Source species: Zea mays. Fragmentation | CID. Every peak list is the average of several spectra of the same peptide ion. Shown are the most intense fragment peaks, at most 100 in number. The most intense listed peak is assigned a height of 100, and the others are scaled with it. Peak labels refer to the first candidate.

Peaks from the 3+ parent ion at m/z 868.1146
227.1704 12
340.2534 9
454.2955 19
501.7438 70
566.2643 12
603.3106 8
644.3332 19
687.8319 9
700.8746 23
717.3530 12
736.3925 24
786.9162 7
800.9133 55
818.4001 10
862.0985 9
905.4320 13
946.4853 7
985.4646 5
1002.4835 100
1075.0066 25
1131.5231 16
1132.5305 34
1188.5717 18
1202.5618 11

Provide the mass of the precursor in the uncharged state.
Neutral mass = 3 × (m/z − 1.00728) = 2601.322 Da.

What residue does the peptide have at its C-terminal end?
R, arginine.

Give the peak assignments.
ion	m/z
y5	603.3106
y6	717.3530
y7	818.4001
y8	905.4320
y9	1002.4835
y9^2	501.7438
y10	1131.5231
y10^2	566.2643
y11	1202.5618
y19^2	1075.0066
y21^2	1188.5717
b2	227.1704
b3	340.2534
b4	454.2955
b8	946.4853
b11^2	644.3332
b12^2	700.8746
b13^2	736.3925
b14^2	800.9133
y9-17	985.4646
prec-18^3	862.0985

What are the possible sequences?
LLINPEEHPMLIAEPSTNTAQQR - 0.99

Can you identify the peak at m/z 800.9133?
Peak at m/z 800.9133, assigned b14^2: the first 14 residues (LLINPEEHPMLIAE), charge 2+.